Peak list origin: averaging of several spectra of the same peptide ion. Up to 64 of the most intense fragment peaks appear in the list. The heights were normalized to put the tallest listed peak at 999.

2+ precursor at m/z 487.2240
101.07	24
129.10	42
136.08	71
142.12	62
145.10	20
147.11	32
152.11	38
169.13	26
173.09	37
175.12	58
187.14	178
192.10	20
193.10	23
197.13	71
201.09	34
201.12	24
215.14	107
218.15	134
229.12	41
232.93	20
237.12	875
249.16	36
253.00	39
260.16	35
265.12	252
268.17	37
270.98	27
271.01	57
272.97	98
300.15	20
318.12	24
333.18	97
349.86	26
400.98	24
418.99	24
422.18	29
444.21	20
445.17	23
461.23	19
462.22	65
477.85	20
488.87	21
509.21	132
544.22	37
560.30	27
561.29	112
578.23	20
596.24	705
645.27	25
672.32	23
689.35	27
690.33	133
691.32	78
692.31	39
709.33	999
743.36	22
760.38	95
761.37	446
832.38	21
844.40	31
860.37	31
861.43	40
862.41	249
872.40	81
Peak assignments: 136.08 [Imm-Y]; 175.12 [y1]; 201.12 [internal-LS]; 237.12 [a2]; 265.12 [b2]; 318.12 [y2-NH3]; 422.18 [y3]; 509.21 [y4]; 578.23 [y5-H2O]; 596.24 [y5]; 691.32 [y6-H2O]; 692.31 [y6-H2O 13C]; 709.33 [y6]; 872.40 [y7]
Peptide candidates:
* TYLSSSC(cam)R | 99%
Modifications: carbamidomethylation on C7
Monoisotopic mass: 972.4335 Da
Explained intensity: 54%
Backbone bonds with an ion: 6 of 7
Residues whose order the peaks leave open: S6-C7

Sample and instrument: Material from Homo sapiens was analysed. Fragmentation used: HCD.